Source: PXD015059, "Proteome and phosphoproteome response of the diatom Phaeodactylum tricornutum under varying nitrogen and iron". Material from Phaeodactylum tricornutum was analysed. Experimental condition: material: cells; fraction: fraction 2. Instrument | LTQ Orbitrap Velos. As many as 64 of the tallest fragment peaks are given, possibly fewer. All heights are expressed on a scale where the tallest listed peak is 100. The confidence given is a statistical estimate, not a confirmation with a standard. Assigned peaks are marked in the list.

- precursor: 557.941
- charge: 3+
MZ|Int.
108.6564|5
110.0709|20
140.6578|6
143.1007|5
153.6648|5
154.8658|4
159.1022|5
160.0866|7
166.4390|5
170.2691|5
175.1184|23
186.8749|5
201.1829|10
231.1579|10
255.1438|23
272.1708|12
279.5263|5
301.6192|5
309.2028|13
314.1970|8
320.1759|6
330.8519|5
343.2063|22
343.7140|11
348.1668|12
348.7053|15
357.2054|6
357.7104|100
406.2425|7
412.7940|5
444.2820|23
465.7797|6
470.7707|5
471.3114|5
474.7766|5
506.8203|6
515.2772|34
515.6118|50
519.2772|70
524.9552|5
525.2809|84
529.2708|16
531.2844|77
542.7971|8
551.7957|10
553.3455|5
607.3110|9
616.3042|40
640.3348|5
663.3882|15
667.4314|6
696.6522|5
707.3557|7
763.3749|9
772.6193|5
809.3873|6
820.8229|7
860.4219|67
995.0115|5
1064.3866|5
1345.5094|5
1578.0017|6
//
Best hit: no peptide assigned
Observed mass: 1670.801 Da